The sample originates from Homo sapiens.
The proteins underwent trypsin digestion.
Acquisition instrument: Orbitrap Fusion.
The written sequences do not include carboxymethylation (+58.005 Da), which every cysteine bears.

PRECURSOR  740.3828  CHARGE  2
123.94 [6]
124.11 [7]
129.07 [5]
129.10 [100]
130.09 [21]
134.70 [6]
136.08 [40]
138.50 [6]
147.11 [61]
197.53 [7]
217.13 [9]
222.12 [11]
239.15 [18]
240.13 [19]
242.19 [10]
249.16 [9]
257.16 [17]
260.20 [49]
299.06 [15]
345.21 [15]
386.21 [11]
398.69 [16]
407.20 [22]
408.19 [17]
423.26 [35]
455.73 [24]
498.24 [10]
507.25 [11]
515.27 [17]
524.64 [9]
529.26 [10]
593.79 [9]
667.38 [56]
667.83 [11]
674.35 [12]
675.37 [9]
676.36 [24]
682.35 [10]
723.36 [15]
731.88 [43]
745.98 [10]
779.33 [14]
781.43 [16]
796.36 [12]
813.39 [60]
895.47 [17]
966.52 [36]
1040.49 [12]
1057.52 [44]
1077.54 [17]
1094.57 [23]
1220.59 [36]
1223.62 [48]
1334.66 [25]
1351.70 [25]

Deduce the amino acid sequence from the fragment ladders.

Precursor neutral mass is 1478.751 Da (m/z 740.3828, charge state 2+).

y-ion series, C-terminus onward, starting at 19.018 (water plus a proton):
y1 147.11: +128.09 = K
y2 260.20: +113.09 = L/I
y3 423.26: +163.06 = Y
y5 667.38: +244.12 = maybe F + P, or L/I + M; order not shown
y6 781.43: +114.05 = N
y7 895.47: +114.04 = N
y8 966.52: +71.05 = A
y9 1094.57: +128.05 = Q
y10 1223.62: +129.05 = E
y11 1351.70: +128.08 = Q
Going from the last y ion to the whole peptide (MH+): 128.06 = K

b series, read from the N-terminus, starting from a proton (1.007):
b2 257.16: +256.15 = maybe K + Q; order not shown
b3 386.21: +129.05 = E
b? 813.39: +427.18 = a gap, left open
b? 1057.52: +244.13 = maybe F + P, or L/I + M; order not shown
b? 1220.59: +163.07 = Y
Spacing between the final b ion and MH+ minus water: 241.16 = maybe L/I + Q; order not shown

What the steps support is KQEQANN[244.13]YLK; they leave the rest open. Each L may be isoleucine.

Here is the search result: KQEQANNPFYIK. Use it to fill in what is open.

244.13: PF, 244.121 by calculation
The peptide's calculated mass is 1478.752 Da.

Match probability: 99%
Fragment ions: {"y1-H2O": 129.10, "y1-NH3": 130.09, "imm(Y)": 136.08, "y1": 147.11, "b2-H2O": 239.15, "b2-NH3": 240.13, "y2-H2O": 242.19, "b2": 257.16, "y2": 260.20, "b3": 386.21, "b7-NH3 2+": 398.69, "b7 2+": 407.20, "internal PFY": 408.19, "y3": 423.26, "b8 2+": 455.73, "b9 2+": 529.26, "y5": 667.38, "y11-NH3 2+": 667.83, "p-NH3 2+": 731.88, "y6": 781.43, "b7-NH3": 796.36, "b7": 813.39, "y7": 895.47, "y8": 966.52, "b9-NH3": 1040.49, "b9": 1057.52, "y9-NH3": 1077.54, "y9": 1094.57, "b10": 1220.59, "y10": 1223.62, "y11-NH3": 1334.66, "y11": 1351.70}